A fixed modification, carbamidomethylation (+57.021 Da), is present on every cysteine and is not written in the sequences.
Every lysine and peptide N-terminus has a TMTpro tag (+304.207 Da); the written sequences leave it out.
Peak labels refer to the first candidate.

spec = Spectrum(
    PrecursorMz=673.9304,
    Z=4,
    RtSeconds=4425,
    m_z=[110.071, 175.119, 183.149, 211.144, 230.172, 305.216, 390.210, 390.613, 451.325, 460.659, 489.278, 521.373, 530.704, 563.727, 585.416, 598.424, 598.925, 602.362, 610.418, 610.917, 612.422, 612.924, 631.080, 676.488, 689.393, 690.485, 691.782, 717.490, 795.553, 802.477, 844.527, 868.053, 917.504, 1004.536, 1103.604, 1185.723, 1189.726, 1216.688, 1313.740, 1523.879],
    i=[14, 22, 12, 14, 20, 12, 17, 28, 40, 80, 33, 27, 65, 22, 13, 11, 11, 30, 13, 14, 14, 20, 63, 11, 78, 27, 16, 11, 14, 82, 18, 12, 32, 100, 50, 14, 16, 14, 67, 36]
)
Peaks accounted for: 175.119 -> y1 | 183.149 -> internal PL-CO | 211.144 -> internal PL | 305.216 -> tag ion | 390.210 -> y3 | 390.613 -> b2 3+ | 460.659 -> b4 3+ | 489.278 -> y4 | 530.704 -> b6 3+ | 563.727 -> b7 3+ | 585.416 -> b2 2+ | 602.362 -> y5 | 631.080 -> b9 3+ | 689.393 -> y6 | 690.485 -> b4 2+ | 795.553 -> b6 2+ | 802.477 -> y7 | 917.504 -> y8 | 1004.536 -> y9 | 1103.604 -> y10 | 1216.688 -> y11 | 1313.740 -> y12 | 1523.879 -> y14
Peptide call: KKPLPLVSDLSLVQSR
ID confidence: almost certain
Chemical formula: C104[13C]21H217N25[15N]6O32
Calculated monoisotopic mass: 2691.6833 Da
Error: +3.4 ppm
Cleavages seen: 12 of 15
From protein: Protein unc-13 homolog B (UNC13B, O14795)
Position in protein: 422-437
Taxon: Homo sapiens

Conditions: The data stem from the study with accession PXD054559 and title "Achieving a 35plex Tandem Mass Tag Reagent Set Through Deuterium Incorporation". The sample originates from Homo sapiens. Conditions of this sample: material: cells. Enzyme used for proteolysis: trypsin. The fragments were produced by HCD.